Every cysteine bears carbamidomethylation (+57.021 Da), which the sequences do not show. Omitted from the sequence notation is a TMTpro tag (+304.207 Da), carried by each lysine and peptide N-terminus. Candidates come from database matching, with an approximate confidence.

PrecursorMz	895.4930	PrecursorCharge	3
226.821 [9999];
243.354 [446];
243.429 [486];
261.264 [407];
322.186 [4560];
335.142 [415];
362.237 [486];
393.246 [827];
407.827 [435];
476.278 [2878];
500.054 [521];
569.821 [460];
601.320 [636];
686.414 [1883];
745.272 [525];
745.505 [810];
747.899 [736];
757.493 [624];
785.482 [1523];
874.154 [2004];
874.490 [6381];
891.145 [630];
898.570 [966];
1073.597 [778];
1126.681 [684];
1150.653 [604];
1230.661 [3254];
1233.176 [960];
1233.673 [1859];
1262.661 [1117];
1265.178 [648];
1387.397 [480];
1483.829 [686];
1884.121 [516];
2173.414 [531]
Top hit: GNPLVLLDEIDKM(+15.99)ANDFR (0.90)
Mods: oxidation on M13
Precursor mass error: +2.7 ppm
Explained intensity: 33%
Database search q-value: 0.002
From protein: Lon protease (lon, Q6MH16)
Organism: Bdellovibrio bacteriovorus
Observed mass: 2683.457 Da
Residues whose order the peaks leave open: P3-L4, L7-D8, E9-D11, K12-D16, F17-R18
Assigned peaks: 322.19 (y2) | 362.24 (b1) | 476.28 (b2) | 601.32 (y7 2+) | 686.41 (b4) | 757.49 (a5) | 785.48 (b5) | 874.15 (parent-CH4SO 3+) | 898.57 (b6) | 1126.68 (b8) | 1483.83 (b11)

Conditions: Sample from Bdellovibrio bacteriovorus HD100. The sample: strain: HD100 and K-12 MG1655; material: cell pellet; genotype: wild type; medium: Ca/HEPES buffer. The proteins were cleaved with trypsin. The instrument used was Orbitrap Fusion Lumos.